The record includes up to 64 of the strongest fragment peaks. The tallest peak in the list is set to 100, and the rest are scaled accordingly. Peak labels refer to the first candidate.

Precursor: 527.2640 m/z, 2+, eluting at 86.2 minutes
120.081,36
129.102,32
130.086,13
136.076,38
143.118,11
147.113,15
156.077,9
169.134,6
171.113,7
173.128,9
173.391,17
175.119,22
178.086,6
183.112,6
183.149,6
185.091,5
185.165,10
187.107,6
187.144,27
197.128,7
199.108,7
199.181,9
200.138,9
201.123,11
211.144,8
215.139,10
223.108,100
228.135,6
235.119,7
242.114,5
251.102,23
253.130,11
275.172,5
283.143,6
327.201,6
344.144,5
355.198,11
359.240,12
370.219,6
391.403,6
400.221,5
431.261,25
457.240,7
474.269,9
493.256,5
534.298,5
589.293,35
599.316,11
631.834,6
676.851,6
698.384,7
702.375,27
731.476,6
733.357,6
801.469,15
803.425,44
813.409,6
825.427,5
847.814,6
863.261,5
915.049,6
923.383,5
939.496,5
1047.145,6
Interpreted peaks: 175.119 is y1 +R, 359.240 is y3 +LA, 474.269 is y4 +D, 589.293 is y5 +D, 702.375 is y6 +L, 803.425 is y7 +T, 251.102 is b2 +SY, 457.240 is y4-17, 223.108 is a2, 344.144 is internal LDD, 136.076 is imm. Y
Proposed sequence: SYTLDDLAR
Est. probability: 0.99
Modified residues: none | Chemical formula: C45H72N12O17 | Theoretical neutral mass: 1052.5138 Da | Precursor mass error: -0.4 ppm | Matched intensity: 40% | Bond coverage: 6 of 8

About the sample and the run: Label-free metaproteomics of stool microbes from healthy volunteers and ulcerative colitis patients, run in parallel with 16S rRNA sequencing, to find proteins differing between the groups. A subset of samples was also enriched with a biotinylated fluorophosphonate probe to profile active serine hydrolases. The sample: organism: human gut microbiota; material: fecal microbes (stool). Proteolytic enzyme: trypsin. Peptides were fragmented with HCD and the spectra were recorded on Orbitrap Fusion.